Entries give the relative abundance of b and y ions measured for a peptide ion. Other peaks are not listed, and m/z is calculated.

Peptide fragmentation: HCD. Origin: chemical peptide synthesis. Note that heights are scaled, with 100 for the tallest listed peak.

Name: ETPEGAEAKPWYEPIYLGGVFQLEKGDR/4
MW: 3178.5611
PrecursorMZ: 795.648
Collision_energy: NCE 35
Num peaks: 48
159.092 9 y4^3
175.119 52 y1
231.098 39 b2
238.135 4 y4^2
290.146 5 y2
328.150 2 b3
347.167 42 y3
359.198 7 y6^2
423.227 11 y7^2
440.242 1 y12^3
475.262 51 y4
496.762 46 y8^2
546.296 12 y9^2
564.642 23 y15^3
574.807 28 y10^2
585.251 2 b6
603.317 91 y11^2
604.305 61 y5
659.859 52 y12^2
717.389 52 y6
741.391 83 y13^2
756.388 10 y19^3
797.933 14 y14^2
799.086 3 y20^3
822.765 2 y21^3
845.448 36 y7
846.459 94 y15^2
865.780 2 y22^3
908.466 10 y24^3
910.981 9 y16^2
951.480 7 y25^3
983.831 5 y26^3
992.512 75 y17^2
992.516 75 y8
1002.490 1 b27^3
1016.489 1 b18^2
1085.552 4 y18^2
1091.584 9 y9
1134.078 27 y19^2
1148.606 24 y10
1198.126 2 y20^2
1205.627 100 y11
1233.644 1 y21^2
1318.711 38 y12
1481.775 23 y13
1594.859 3 y14
1691.911 7 y15
1820.954 1 y16

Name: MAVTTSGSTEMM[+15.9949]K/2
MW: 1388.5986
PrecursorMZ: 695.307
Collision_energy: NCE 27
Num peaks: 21
147.113 5 y1
203.085 78 b2
294.148 3 y2
302.153 42 b3
403.201 20 b4
425.189 9 y3
494.210 5 y9^2
504.249 2 b5
544.734 8 y10^2
554.231 2 y4
591.281 6 b6
594.268 10 y11^2
655.279 8 y5
735.334 9 b8
742.311 10 y6
799.332 47 y7
886.365 72 y8
987.412 69 y9
1088.460 100 y10
1187.528 17 y11
1258.565 9 y12

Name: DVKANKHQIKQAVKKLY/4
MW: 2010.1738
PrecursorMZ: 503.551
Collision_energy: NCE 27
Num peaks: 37
182.081 36 y1
215.103 12 b2
295.165 8 y2
325.715 4 y5^2
343.198 2 b3
361.234 2 y6^2
397.219 6 b7^2
406.924 2 y10^3
414.235 6 b4
423.260 9 y3
425.263 8 y7^2
430.914 2 b11^3
452.610 36 y11^3
454.593 4 b12^3
461.249 4 b8^2
487.616 6 b13^3
489.311 6 y8^2
495.308 7 y12^3
517.791 4 b9^2
528.278 4 b5
530.314 5 b14^3
533.323 9 y13^3
545.853 9 y9^2
551.355 21 y4
557.002 69 y14^3
573.013 13 b15^3
581.838 4 b10^2
599.700 100 y15^3
609.882 14 y10^2
610.707 16 b16^3
650.424 7 y5
656.373 8 b6
678.411 14 y11^2
721.461 10 y6
730.920 3 b13^2
799.480 3 y13^2
849.519 2 y7

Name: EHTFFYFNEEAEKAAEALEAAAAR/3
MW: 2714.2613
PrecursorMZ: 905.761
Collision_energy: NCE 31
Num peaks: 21
175.119 19 y1
267.109 100 b2
368.156 21 b3
459.267 27 y5
586.325 14 y12^2
588.310 22 y6
662.293 20 b5
701.394 32 y7
750.886 9 y15^2
772.431 33 y8
872.429 40 y17^2
901.474 35 y9
945.963 29 y18^2
972.511 57 y10
1027.495 24 y19^2
1043.548 67 y11
1101.029 33 y20^2
1171.643 19 y12
1174.563 30 y21^2
1225.087 38 y22^2
1371.723 12 y14

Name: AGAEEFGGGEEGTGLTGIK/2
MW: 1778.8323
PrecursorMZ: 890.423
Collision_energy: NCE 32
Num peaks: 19
129.066 26 b2
147.113 35 y1
200.103 55 b3
260.197 6 y2
317.218 25 y3
329.146 39 b4
418.266 44 y4
458.188 23 b5
531.350 10 y5
605.257 9 b6
689.419 10 y7
746.441 38 y8
875.483 29 y9
1004.526 13 y10
1061.547 23 y11
1118.569 38 y12
1175.590 100 y13
1322.659 51 y14
1451.701 13 y15

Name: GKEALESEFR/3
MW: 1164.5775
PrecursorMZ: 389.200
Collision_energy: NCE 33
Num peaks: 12
175.119 65 y1
186.124 23 b2
226.119 2 y3^2
269.635 2 y4^2
315.166 15 b3
322.187 100 y2
386.203 35 b4
451.230 25 y3
499.287 19 b5
538.262 84 y4
628.330 2 b6
667.305 23 y5

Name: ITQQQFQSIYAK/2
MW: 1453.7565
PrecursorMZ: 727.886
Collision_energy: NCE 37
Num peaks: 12
147.113 73 y1
215.139 33 b2
218.150 69 y2
381.213 100 y3
471.256 4 b4
494.297 27 y4
581.329 56 y5
709.388 30 y6
856.456 51 y7
984.515 27 y8
1112.573 18 y9
1240.632 6 y10

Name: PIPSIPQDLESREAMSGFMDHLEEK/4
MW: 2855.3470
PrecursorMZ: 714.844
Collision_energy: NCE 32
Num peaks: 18
147.113 12 y1
211.144 66 b2
276.155 15 y2
405.198 15 y3
451.208 7 y7^2
518.282 14 y4
655.341 36 y5
670.308 7 y17^3
770.368 14 y6
783.688 62 y20^3
882.744 13 y23^3
1004.959 7 y17^2
1062.472 24 y18^2
1105.498 7 y9
1126.502 12 y19^2
1175.028 100 y20^2
1192.530 8 y10
1231.570 8 y21^2

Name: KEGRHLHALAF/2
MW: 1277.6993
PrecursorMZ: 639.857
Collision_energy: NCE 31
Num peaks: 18
166.086 7 y1
237.123 20 y2
258.145 3 b2
429.738 37 b7^2
465.257 100 b8^2
471.267 5 b4
511.288 5 y9^2
521.799 99 b9^2
557.317 87 b10^2
558.303 9 y5
575.809 4 y10^2
608.326 5 b5
721.410 16 b6
858.469 19 b7
929.506 10 b8
1021.569 7 y9
1042.590 3 b9
1150.612 7 y10

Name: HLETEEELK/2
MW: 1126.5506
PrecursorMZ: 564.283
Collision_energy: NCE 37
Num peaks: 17
147.113 54 y1
251.150 100 b2
260.197 47 y2
305.645 1 b5^2
380.193 15 b3
389.239 12 y3
481.241 11 b4
491.230 1 b8^2
518.282 13 y4
610.283 25 b5
647.325 6 y5
739.326 43 b6
748.372 16 y6
868.368 40 b7
877.415 36 y7
981.452 3 b8
990.499 28 y8